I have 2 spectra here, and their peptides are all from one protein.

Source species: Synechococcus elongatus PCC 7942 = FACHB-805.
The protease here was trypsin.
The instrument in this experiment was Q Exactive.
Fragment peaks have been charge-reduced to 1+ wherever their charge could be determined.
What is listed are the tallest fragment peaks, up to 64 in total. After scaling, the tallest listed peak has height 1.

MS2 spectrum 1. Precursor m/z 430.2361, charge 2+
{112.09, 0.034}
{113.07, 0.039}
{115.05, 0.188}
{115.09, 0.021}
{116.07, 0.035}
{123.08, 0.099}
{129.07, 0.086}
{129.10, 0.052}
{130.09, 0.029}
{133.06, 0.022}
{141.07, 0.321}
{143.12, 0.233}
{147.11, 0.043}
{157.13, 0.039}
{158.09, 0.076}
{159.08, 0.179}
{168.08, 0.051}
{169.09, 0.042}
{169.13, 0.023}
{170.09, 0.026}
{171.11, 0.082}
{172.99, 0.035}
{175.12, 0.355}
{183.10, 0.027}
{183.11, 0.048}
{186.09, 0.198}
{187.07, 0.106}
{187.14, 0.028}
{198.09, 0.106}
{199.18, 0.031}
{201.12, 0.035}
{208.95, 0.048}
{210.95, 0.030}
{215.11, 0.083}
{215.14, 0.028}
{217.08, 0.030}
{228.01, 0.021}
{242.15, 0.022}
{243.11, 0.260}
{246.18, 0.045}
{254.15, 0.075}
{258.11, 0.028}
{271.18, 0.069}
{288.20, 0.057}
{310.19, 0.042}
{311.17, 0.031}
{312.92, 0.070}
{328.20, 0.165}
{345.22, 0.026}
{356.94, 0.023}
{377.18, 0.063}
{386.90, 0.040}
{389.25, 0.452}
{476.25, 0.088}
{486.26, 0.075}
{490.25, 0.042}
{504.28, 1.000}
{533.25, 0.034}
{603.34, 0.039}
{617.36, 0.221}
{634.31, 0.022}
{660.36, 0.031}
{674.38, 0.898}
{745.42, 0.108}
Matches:
1. GGAGIDTLR [confident]
Matched peaks: [(175.12, "y1"), (288.20, "y2"), (389.25, "y3"), (504.28, "y4"), (617.36, "y5"), (674.38, "y6"), (745.42, "y7"), (115.05, "b2"), (186.09, "b3"), (243.11, "b4"), (271.18, "y2-NH3"), (486.26, "y4-H2O"), (168.08, "b3-H2O"), (158.09, "a3"), (215.11, "a4"), (129.07, "int. GA"), (143.12, "int. GI-CO"), (171.11, "int. GI"), (187.14, "int. TL-CO"), (215.14, "int. TL"), (217.08, "int. DT"), (242.15, "int. AGI"), (112.09, "Imm-R-NH3")]

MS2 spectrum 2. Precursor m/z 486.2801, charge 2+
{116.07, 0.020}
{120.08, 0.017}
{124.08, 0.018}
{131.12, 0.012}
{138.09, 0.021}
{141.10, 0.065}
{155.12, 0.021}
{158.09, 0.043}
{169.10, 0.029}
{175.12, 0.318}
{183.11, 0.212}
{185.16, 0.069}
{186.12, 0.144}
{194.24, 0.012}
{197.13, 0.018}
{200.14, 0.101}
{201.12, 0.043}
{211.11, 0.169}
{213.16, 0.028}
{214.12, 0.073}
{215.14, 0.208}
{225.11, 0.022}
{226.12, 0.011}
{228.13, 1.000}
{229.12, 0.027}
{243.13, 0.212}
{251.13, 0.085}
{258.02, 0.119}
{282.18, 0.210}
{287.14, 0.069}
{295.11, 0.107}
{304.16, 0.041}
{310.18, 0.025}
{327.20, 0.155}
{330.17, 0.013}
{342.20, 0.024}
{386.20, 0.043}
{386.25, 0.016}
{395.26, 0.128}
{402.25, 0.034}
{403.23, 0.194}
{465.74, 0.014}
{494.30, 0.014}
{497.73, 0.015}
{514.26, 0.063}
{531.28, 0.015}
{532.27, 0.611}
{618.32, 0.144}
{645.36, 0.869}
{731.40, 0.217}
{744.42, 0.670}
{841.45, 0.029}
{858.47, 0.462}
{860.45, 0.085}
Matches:
1. INVIEVER [confident]
Matched peaks: [(175.12, "y1"), (304.16, "y2"), (403.23, "y3"), (532.27, "y4"), (645.36, "y5"), (744.42, "y6"), (858.47, "y7"), (228.13, "b2"), (327.20, "b3"), (158.09, "y1-NH3"), (287.14, "y2-NH3"), (386.20, "y3-NH3"), (514.26, "y4-H2O"), (211.11, "b2-NH3"), (310.18, "b3-NH3"), (200.14, "a2"), (185.16, "int. VI-CO"), (186.12, "int. NV-CO"), (201.12, "int. EV-CO"), (213.16, "int. VI"), (214.12, "int. NV"), (215.14, "int. IE-CO"), (229.12, "int. EV"), (243.13, "int. IE"), (342.20, "int. VIE")]

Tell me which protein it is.
Small ribosomal subunit protein uS3 (rpsC, Q31L13).

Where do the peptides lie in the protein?
GGAGIDTLR (80-88), INVIEVER (104-111).

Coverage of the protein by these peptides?
Coverage = 17/244 residues = 7%.